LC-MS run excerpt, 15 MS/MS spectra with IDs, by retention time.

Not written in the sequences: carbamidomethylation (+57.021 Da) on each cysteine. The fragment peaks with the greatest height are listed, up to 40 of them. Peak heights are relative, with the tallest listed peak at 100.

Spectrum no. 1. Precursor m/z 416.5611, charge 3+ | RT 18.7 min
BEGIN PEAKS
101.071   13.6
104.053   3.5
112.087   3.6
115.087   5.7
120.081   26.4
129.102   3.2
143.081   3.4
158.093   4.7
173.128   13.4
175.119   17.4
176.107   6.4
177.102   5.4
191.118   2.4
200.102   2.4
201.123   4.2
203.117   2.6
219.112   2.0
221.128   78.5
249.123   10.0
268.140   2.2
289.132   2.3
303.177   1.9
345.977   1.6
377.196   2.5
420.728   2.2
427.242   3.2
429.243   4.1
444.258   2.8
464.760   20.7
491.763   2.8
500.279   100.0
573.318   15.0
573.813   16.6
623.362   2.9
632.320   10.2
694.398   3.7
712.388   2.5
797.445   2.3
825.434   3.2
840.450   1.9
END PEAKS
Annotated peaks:
- y1 +R, 175.119
- y3 +AM, 377.196
- y5 +PV, 573.318
- y7^2 +QR, 429.243
- y8^2 +A, 464.760
- y9^2 +A, 500.279
- y10^2 +F, 573.813
- b2 +TF, 249.123
- y1-NH3, 158.093
- y2-NH3, 289.132
- y6-NH3, 712.388
- y7-NH3, 840.450
- y7-NH3^2, 420.728
- y9-NH3^2, 491.763
- a2, 221.128
- internal AA-CO, 115.087
- internal AA, 143.081
- internal FA-CO, 191.118
- internal AQ, 200.102
- internal FA, 219.112
- internal AAQR, 427.242
- imm(Q), 101.071
- imm(M), 104.053
- imm(R-NH3), 112.087
- imm(F), 120.081
Interpretation: TFAAQRPVAMR [confident, 99%]
Precursor mass error: +0.8 ppm
Share of listed intensity explained: 84%
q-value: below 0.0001
Source protein: Curli production assembly/transport component csgg (CCNA_02207, A0A0H3CBG3)

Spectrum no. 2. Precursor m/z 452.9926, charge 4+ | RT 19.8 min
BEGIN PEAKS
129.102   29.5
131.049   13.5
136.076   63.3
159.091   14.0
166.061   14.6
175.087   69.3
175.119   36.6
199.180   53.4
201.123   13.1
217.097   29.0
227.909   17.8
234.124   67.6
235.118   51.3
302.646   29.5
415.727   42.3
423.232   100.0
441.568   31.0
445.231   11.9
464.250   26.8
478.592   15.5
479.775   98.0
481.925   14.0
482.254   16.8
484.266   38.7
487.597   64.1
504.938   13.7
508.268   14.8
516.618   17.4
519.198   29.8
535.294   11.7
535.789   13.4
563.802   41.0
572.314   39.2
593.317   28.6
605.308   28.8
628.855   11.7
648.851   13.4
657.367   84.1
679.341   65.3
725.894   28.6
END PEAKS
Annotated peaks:
- y7^2, 423.232
- y8^2 +I, 479.775
- y10^2 +GQ, 572.314
- y11^2 +L, 628.855
- y12^2 +G, 657.367
- y13^2 +H, 725.894
- y13^3, 484.266
- y14^3 +P, 516.618
- y1-H2O, 129.102
- y9-NH3^2, 535.294
- y10-NH3^2, 563.802
- y12-NH3^2, 648.851
- a2, 234.124
Interpretation: NFPHGLGQISRPSDRK [probable, 90%]
Precursor mass error: -1.6 ppm
Share of listed intensity explained: 41%
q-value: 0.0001
Source protein: beta-glucosidase (CCNA_03149, A0A0H3CBJ4)

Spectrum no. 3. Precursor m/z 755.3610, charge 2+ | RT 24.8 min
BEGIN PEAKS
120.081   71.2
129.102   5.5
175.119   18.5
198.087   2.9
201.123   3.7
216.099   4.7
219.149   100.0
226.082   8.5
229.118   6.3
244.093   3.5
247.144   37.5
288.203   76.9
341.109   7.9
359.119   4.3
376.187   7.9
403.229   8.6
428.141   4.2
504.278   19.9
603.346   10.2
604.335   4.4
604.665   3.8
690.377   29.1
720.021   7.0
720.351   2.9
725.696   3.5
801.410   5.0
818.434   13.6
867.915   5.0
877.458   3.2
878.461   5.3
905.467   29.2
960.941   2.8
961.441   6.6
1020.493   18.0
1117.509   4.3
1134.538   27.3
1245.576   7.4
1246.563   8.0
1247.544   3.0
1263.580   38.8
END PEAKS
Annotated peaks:
- y1 +R, 175.119
- y2 +I, 288.203
- y3 +D, 403.229
- y4 +T, 504.278
- y5 +V, 603.346
- y6 +S, 690.377
- y7 +Q, 818.434
- y8 +S, 905.467
- y9 +D, 1020.493
- y10 +N, 1134.538
- y11 +E, 1263.580
- b2 +FV, 247.144
- b3 +E, 376.187
- y7-NH3, 801.410
- y10-NH3, 1117.509
- y11-H2O, 1245.576
- y11-NH3, 1246.563
- a2, 219.149
- internal SQ-H2O, 198.087
- internal VT, 201.123
- internal SQ, 216.099
- internal EN-H2O, 226.082
- internal VE, 229.118
- internal EN, 244.093
- internal END-H2O, 341.109
- internal END, 359.119
- imm(F), 120.081
Interpretation: FVENDSQSVTDIR [confident, 99%]
Precursor mass error: -2.2 ppm
Share of listed intensity explained: 91%
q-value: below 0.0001
Source protein: RNA polymerase sigma factor RpoD (rpoD, P52324)

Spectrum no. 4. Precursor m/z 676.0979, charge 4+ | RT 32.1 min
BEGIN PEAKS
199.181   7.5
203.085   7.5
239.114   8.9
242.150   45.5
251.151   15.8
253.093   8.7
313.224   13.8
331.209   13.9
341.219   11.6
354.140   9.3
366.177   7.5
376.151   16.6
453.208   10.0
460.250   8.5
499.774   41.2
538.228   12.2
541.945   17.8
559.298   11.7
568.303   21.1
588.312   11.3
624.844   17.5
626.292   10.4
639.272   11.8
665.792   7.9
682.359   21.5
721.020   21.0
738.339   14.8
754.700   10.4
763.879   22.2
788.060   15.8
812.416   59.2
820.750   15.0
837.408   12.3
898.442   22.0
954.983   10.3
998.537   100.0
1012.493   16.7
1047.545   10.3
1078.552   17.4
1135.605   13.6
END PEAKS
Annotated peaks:
- y3 +VGR, 331.209
- y4 +E, 460.250
- y5 +Q, 588.312
- y9, 998.537
- y9^2, 499.774
- y10 +H, 1135.605
- y10^2, 568.303
- y11^2 +I, 624.844
- y12^2 +D, 682.359
- y14^2 +PY, 812.416
- y14^3, 541.945
- y16^2 +GD, 898.442
- y17^2 +I, 954.983
- y18^2 +D, 1012.493
- y19^3 +H, 721.020
- y20^3 +T, 754.700
- y22^3 +VV, 820.750
- b3 +AGL, 242.150
- b4 +V, 341.219
- b11, 1078.552
- y10-H2O^2, 559.298
- a4, 313.224
- internal TH, 239.114
- internal IH, 251.151
- internal HD, 253.093
- internal THD, 354.140
- internal HDI, 366.177
- internal DPY, 376.151
- internal VTHD, 453.208
- internal PYDIH, 626.292
Interpretation: AGLVVTHDIGDPYDIHPANKQEVGR [confident, 99%]
Precursor mass error: +0.2 ppm
Share of listed intensity explained: 83%
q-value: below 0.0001
Source protein: Sialic acid-specific 9-O-acetylesterase (CCNA_03151, A0A0H3CCH7)

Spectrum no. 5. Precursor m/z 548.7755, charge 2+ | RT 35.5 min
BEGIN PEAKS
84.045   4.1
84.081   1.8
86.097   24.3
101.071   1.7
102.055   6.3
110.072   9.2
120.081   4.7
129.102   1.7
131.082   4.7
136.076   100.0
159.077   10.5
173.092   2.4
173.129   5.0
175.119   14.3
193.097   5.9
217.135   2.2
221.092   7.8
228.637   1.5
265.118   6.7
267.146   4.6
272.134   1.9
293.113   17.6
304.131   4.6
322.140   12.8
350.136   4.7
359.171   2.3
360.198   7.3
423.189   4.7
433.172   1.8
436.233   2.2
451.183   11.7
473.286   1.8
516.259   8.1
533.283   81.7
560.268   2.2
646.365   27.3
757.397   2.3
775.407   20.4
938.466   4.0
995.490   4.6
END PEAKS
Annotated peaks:
- y1 +R, 175.119
- y3 +FN, 436.233
- y4 +P, 533.283
- y4^2, 267.146
- y5 +I, 646.365
- y6 +E, 775.407
- y7 +Y, 938.466
- y8 +G, 995.490
- b2 +TG, 159.077
- b3 +Y, 322.140
- b4 +E, 451.183
- y2-NH3, 272.134
- y4-NH3, 516.259
- y6-H2O, 757.397
- b3-H2O, 304.131
- b4-H2O, 433.172
- a2, 131.082
- a4, 423.189
- internal GY-CO, 193.097
- internal GY, 221.092
- internal YE-CO, 265.118
- internal YE, 293.113
- internal GYE, 350.136
- internal PFN, 359.171
- imm(E-H2O), 84.045
- imm(L/I), 86.097
- imm(E), 102.055
- imm(F), 120.081
- imm(Y), 136.076
Interpretation: TGYEIPFNR [confident, 99%]
Precursor mass error: +1.4 ppm
Share of listed intensity explained: 92%
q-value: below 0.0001
Source protein: site-specific DNA-methyltransferase (adenine-specific) (CCNA_00656, A0A0H3C6A9)

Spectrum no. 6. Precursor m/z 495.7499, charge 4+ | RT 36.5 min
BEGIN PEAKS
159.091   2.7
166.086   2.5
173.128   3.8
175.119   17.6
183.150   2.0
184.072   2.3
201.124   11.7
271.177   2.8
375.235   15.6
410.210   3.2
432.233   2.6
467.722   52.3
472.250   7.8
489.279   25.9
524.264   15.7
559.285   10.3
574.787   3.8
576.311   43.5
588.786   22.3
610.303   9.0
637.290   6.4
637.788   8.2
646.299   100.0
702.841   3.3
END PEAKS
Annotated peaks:
- y1 +R, 175.119
- y3 +SI, 375.235
- y4 +N, 489.279
- y5 +S, 576.311
- b6^2, 410.210
- b7^2 +D, 467.722
- b8^2 +L, 524.264
- b9^2 +E, 588.786
- b10^2 +D, 646.299
- b11^2 +L, 702.841
- y2-NH3, 271.177
- y4-NH3, 472.250
- y5-NH3, 559.285
- b10-H2O^2, 637.290
- b10-NH3^2, 637.788
- internal LS-CO, 173.128
- internal LS, 201.124
Interpretation: RTFREEDLEDLSNSIR [confident, 99%]
Precursor mass error: -0.2 ppm
Share of listed intensity explained: 93%
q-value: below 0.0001
Source protein: Chromosome-partitioning protein ParB (parB, B8GW30)

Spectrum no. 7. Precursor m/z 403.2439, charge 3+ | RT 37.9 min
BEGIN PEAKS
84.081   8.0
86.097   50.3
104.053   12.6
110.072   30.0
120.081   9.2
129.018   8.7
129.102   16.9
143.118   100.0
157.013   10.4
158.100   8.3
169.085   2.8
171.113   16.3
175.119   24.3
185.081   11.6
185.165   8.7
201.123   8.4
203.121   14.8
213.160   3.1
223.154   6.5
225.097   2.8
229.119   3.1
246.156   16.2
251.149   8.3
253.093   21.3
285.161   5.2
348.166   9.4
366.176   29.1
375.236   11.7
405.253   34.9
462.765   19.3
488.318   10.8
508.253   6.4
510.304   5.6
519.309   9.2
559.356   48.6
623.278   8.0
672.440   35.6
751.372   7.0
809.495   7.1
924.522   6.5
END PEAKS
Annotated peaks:
- y1 +R, 175.119
- y3 +TV, 375.236
- y4 +L, 488.318
- y5 +A, 559.356
- y6 +L, 672.440
- y7 +H, 809.495
- y7^2, 405.253
- y8 +D, 924.522
- y8^2, 462.765
- y9^2 +I, 519.309
- b2 +AV, 171.113
- y9-H2O^2, 510.304
- a2, 143.118
- internal VI-CO, 185.165
- internal TV, 201.123
- internal VI, 213.160
- internal HL-CO, 223.154
- internal DH-CO, 225.097
- internal ID, 229.119
- internal HL, 251.149
- internal DH, 253.093
- internal IDH, 366.176
- imm(L/I), 86.097
- imm(H), 110.072
Interpretation: AVIDHLALTVR [confident, 99%]
Precursor mass error: +1.2 ppm
Share of listed intensity explained: 76%
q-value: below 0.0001
Source protein: ABC transporter, ATP-binding protein (CCNA_01586, A0A0H3C8C0)

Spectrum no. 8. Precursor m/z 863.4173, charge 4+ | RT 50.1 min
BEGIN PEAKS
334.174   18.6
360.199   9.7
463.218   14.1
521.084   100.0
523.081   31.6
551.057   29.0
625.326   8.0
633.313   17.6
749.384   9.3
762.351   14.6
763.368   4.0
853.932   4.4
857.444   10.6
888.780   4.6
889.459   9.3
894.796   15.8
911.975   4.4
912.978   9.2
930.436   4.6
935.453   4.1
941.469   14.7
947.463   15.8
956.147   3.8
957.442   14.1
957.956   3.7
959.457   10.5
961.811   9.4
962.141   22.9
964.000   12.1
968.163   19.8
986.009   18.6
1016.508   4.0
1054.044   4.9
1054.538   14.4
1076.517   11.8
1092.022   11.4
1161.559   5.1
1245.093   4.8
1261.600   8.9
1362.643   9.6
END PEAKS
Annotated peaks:
- y4, 360.199
- y6 +CL, 633.313
- y7 +E, 762.351
- y10 +NVT, 1076.517
- y12 +GQ, 1261.600
- y13 +T, 1362.643
- y21^2, 1092.022
- y27^3, 935.453
- b3 +SFV, 334.174
- b4 +E, 463.218
- b24^2, 1245.093
Interpretation: SFVEIAQAEGVHPGGVHLEMTGQNVTECLGGAR [probable, 90%]
Precursor mass error: -1.6 ppm
Share of listed intensity explained: 23%
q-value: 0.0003
Source protein: Phospho-2-dehydro-3-deoxyheptonate aldolase (CCNA_02385, A0A0H3CBY3)

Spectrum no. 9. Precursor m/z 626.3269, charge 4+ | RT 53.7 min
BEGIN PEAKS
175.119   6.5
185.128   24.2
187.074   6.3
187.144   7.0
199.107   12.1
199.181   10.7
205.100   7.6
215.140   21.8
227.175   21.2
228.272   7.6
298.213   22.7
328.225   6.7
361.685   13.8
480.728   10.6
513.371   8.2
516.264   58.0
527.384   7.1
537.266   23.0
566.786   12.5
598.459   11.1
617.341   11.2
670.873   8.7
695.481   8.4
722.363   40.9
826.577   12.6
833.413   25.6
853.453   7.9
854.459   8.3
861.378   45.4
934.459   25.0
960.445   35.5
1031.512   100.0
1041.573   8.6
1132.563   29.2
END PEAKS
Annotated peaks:
- y5, 617.341
- y7 +TD, 833.413
- y8 +T, 934.459
- y9 +P, 1031.512
- y9^2, 516.264
- y10 +T, 1132.563
- y10^2, 566.786
- b8, 861.378
- b9 +V, 960.445
- b9^2, 480.728
- b10^2 +L, 537.266
- y12-H2O^2, 670.873
- a2, 205.100
- internal LA, 185.128
- internal IT-CO, 187.144
- internal TP, 199.107
- internal LI-CO, 199.181
- internal IT, 215.140
- internal LI, 227.175
- internal LAL, 298.213
- internal LIT, 328.225
Interpretation: MTQDKADAVLALITPTTDYAHVK [probable, 90%]
Precursor mass error: -2.0 ppm
Share of listed intensity explained: 78%
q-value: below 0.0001
Source protein: Multifunctional fatty acid oxidation complex subunit alpha FadJ (CCNA_00074, A0A0H3C4F3)

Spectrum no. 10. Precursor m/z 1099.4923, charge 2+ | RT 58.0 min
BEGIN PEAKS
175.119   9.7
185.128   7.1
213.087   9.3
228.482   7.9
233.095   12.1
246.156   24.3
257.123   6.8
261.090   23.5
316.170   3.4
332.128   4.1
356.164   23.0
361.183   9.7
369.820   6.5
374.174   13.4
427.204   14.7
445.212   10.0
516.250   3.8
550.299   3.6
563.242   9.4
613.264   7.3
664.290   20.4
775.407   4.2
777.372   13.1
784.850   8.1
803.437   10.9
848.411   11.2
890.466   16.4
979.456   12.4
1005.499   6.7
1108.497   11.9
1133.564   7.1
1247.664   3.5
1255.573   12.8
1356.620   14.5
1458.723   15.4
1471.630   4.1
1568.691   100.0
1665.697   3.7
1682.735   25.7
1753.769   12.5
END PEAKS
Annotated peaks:
- y1 +R, 175.119
- y2 +A, 246.156
- y3 +D, 361.183
- y5 +SD, 563.242
- y6 +T, 664.290
- y7 +L, 777.372
- y8 +A, 848.411
- y9 +M, 979.456
- y10 +E, 1108.497
- y11 +F, 1255.573
- y12 +T, 1356.620
- y13 +D, 1471.630
- y14 +P, 1568.691
- y14^2, 784.850
- y15 +N, 1682.735
- y16 +A, 1753.769
- b2 +EM, 261.090
- b3 +L, 374.174
- b4 +A, 445.212
- b5 +A, 516.250
- y15-NH3, 1665.697
- b3-H2O, 356.164
- b4-H2O, 427.204
- b6-NH3, 613.264
- a2, 233.095
- internal LA, 185.128
- internal PD, 213.087
- internal AAN, 257.123
- internal MLA, 316.170
- internal EMA, 332.128
Interpretation: EMLAANPDTFEMALTSDDAR [confident, 99%]
Precursor mass error: +1.5 ppm
Share of listed intensity explained: 84%
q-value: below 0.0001
Source protein: Microsomal dipeptidase (CCNA_02832, A0A0H3CAT8)

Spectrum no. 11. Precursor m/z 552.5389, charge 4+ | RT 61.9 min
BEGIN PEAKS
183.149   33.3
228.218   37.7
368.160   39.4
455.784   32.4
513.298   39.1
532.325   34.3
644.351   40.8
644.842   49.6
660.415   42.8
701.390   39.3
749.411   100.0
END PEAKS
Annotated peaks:
- y4, 532.325
- y5 +K, 660.415
- y7^2 +HL, 455.784
- y8^2 +D, 513.298
- y10^2 +FD, 644.351
- y12^2 +PL, 749.411
Interpretation: FNTEFAPLFDDHLKPIFR [probable, 90%]
Precursor mass error: +2.4 ppm
Share of listed intensity explained: 59%
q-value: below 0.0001
Source protein: L-lysine 6-oxidase (CCNA_00591, A0A0H3C436)

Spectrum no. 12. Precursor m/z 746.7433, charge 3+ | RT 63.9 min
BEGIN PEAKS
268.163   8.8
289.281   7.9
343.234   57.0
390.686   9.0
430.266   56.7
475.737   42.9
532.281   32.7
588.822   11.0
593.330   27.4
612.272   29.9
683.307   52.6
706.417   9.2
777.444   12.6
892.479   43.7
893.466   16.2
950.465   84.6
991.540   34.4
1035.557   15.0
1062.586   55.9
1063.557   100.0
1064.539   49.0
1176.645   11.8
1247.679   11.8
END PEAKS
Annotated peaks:
- y3 +PVK, 343.234
- y4 +S, 430.266
- y5 +Y, 593.330
- y6 +L, 706.417
- y7 +A, 777.444
- y8 +D, 892.479
- y9 +V, 991.540
- y10 +A, 1062.586
- b5, 612.272
- b6 +A, 683.307
- b7^2 +P, 390.686
- b9 +IG, 950.465
- b9^2, 475.737
- b10 +L, 1063.557
- b10^2, 532.281
- b11 +I, 1176.645
- b11^2, 588.822
- b12 +A, 1247.679
- a10, 1035.557
Interpretation: NRPEDAPIGLIAVDALYSPVK [confident, 99%]
Precursor mass error: +1.1 ppm
Share of listed intensity explained: 90%
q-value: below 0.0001
Source protein: DNA-directed RNA polymerase subunit alpha (rpoA, B8H4F8)

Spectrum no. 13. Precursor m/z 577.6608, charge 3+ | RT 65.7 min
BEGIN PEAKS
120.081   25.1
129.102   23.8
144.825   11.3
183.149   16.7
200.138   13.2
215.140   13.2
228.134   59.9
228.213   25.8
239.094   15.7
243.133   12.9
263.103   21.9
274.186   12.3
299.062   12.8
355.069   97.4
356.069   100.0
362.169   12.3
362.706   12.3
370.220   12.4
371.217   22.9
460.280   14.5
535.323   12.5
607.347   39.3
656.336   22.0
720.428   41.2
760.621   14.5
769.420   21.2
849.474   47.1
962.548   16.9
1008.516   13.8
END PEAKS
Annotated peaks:
- y4, 460.280
- y5 +F, 607.347
- y6 +I, 720.428
- y7 +E, 849.474
- y8 +L, 962.548
- b6, 656.336
- b7 +L, 769.420
- y1-H2O, 129.102
- internal FDV, 362.169
- imm(F), 120.081
Interpretation: IGDKQNLLEIFDVVK [probable, 90%]
Precursor mass error: -0.5 ppm
Share of listed intensity explained: 34%
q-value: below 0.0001
Source protein: Lon protease (lon, B8GX12)

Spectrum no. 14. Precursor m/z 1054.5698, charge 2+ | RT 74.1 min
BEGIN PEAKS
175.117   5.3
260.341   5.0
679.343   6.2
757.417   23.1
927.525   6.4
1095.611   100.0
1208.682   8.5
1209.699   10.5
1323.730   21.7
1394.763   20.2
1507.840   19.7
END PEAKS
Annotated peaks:
- y1 +R, 175.117
- y7, 757.417
- y9 +GL, 927.525
- y11 +PA, 1095.611
- y12 +L, 1208.682
- y13 +D, 1323.730
- y14 +A, 1394.763
- y15 +L, 1507.840
Interpretation: LDADSVLADLPAGLPSDVLAR [probable, 90%]
Precursor mass error: +4.2 ppm
Share of listed intensity explained: 90%
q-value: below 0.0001
Source protein: Outer membrane efflux protein (CCNA_00849, A0A0H3C7Y7)

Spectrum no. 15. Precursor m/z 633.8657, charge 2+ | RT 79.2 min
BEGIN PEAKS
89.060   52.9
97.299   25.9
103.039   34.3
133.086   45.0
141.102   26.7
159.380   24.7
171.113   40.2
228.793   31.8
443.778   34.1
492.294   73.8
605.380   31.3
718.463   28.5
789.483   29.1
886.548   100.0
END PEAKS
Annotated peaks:
- y4, 492.294
- y5 +L, 605.380
- y6 +L, 718.463
- y7 +A, 789.483
- y8 +P, 886.548
- y8^2, 443.778
- internal LG, 171.113
Interpretation: (-17.03)-QAPTPALLGFLR [probable, 90%]
Precursor mass error: +2.9 ppm
Share of listed intensity explained: 58%
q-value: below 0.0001
Source protein: DUF2059 domain-containing protein (CCNA_02944, A0A0H3CB21)

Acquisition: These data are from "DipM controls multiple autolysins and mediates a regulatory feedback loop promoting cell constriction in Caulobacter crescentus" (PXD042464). The sample under study is from Caulobacter vibrioides. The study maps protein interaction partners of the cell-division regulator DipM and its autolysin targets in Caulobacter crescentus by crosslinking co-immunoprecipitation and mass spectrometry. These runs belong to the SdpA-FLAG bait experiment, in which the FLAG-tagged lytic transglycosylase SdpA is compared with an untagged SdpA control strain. The sample: strain: NA1000 derivative; material: cells; extract: anti-FLAG co-immunoprecipitation after formaldehyde crosslinking. The protease used was trypsin. Instrument = Q Exactive Plus; fragmentation = HCD.